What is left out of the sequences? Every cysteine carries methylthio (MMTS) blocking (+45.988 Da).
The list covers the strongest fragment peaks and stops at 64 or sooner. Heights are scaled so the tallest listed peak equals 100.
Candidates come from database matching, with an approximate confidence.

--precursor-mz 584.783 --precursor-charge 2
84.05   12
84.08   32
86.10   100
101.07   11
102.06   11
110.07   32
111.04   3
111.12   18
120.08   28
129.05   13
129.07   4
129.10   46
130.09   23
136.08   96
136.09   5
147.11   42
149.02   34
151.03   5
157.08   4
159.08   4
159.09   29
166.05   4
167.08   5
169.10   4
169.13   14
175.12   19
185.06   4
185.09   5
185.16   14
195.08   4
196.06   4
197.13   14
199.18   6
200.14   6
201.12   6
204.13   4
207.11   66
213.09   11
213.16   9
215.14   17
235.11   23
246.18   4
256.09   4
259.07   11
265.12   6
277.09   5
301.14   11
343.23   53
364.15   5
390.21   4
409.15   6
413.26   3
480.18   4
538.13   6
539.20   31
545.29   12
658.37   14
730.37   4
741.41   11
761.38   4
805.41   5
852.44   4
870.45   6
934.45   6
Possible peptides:
1) AYEM(+15.99)LSDPVK	near certain
Chemical formula: C51H81N11O18S
Bonds covered: 7 of 9
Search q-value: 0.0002
Protein match: DnaJ homolog subfamily C member 2 (DNAJC2, Q99543)
Position in protein: 144-153
Observed mass: 1167.551 Da
Residues the ladder does not order: A1-Y2, S6-D7
Assignments:
- 86.10: imm. L/I
- 136.08: imm. Y
- 207.11: a(2)+
- 343.23: y(3)+
- 129.10: y(1)-H2O+
- 147.11: y(1)+
- 84.08: imm. K-NH3
- 130.09: y(1)-NH3+
- 235.11: b(2)+
- 197.13: internal-PV
- 658.37: y(6)+
- 169.13: internal-PV-CO
- 545.29: y(5)+
- 84.05: imm. E-H2O
- 102.06: imm. E
- 741.41: y(7)-CH4SO+
- 213.09: internal-DP
- 259.07: internal-EM(+15.99)-H2O
- 934.45: y(8)+
- 870.45: y(8)-CH4SO+
- 201.12: internal-LS
- 185.09: internal-DP-CO
- 364.15: b(3)+
- 277.09: internal-EM(+15.99)
- 805.41: y(7)+
- 246.18: y(2)+

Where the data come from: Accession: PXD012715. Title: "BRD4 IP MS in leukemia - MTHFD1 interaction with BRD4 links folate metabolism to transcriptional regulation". In terms of species, the sample is from Homo sapiens. Sample conditions: material: nuclear extract of leukemia cells; extract: BRD4 immunopurification, on-bead digest. Enzymatic digestion was performed using trypsin. Mass spectrometer: Q Exactive. Fragmentation method: HCD.